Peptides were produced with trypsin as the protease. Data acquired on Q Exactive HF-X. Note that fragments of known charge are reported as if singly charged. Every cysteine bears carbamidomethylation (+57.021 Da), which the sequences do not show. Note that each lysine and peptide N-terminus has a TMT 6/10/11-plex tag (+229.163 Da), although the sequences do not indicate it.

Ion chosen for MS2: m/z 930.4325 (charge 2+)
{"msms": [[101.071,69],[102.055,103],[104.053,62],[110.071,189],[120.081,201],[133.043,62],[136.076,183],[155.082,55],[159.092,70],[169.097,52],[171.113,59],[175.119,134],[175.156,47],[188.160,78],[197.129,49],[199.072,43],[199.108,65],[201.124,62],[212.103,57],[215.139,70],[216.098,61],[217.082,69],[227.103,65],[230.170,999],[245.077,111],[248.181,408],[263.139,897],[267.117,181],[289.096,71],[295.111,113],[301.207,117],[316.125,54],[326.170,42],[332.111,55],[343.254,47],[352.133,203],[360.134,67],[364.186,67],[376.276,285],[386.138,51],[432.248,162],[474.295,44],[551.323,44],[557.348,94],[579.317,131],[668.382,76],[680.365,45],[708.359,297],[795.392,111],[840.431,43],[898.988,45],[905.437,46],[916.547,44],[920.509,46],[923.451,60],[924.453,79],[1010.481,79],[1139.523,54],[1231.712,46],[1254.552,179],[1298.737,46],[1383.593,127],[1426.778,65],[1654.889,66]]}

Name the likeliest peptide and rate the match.
AMFESQSEDELTPF - near certain

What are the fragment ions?
101.07  immonium Q
102.06  immonium E
104.05  immonium M
120.08  immonium F
230.17  cleaved tag
263.14  y2
301.21  b1
332.11  internal SED
364.19  y3
432.25  b2
551.32  a3
579.32  b3
680.37  a4
708.36  b4
795.39  b5
905.44  b6-H2O
923.45  b6
1010.48  b7
1139.52  b8
1254.55  b9
1383.59  b10

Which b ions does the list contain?
b1, b2, b3, b4, b5, b6, b7, b8, b9 and b10.

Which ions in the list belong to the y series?
y2 and y3.